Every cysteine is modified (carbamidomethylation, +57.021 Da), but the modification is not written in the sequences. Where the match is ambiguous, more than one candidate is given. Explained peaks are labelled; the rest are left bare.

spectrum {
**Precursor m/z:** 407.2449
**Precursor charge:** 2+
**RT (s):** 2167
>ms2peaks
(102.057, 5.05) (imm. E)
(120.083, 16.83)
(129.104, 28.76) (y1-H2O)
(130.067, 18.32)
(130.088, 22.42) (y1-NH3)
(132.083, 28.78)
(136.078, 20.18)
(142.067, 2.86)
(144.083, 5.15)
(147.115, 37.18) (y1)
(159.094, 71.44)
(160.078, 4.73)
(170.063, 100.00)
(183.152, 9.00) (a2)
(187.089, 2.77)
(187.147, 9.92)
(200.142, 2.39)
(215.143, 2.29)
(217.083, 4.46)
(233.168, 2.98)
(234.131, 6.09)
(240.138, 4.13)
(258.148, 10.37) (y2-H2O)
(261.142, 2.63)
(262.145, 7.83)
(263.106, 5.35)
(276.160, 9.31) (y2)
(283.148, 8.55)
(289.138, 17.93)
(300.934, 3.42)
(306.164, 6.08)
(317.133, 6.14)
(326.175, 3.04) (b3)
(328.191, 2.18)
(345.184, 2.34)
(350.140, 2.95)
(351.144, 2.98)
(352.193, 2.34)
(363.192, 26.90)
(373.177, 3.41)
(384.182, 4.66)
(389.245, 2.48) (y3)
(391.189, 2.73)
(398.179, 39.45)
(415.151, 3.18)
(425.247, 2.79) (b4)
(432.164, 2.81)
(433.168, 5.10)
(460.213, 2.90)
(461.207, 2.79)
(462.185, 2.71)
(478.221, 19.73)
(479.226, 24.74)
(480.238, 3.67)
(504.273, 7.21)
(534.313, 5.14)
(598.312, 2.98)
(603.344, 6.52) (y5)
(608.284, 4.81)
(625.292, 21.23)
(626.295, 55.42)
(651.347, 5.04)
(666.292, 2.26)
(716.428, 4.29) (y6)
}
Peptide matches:
#1 PIDVIEK 90%
Mods: none
Calculated monoisotopic mass: 812.4644 Da
Backbone bonds with an ion: 6 of 6
Source protein: Valine--tRNA ligase (valS, A0A291C1F8)
Protein positions: 534-540
Organism: Brochothrix thermosphacta
Neutral mass: 812.475 Da
Order not fixed by the main ion series: none

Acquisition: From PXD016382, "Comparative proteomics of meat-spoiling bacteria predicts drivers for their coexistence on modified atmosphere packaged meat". Recorded for this sample: material: bacterial cells; medium: meat simulation medium; time: exponential growth phase. Digestion: trypsin. Acquisition details: instrument Q Exactive HF-X, fragmentation HCD.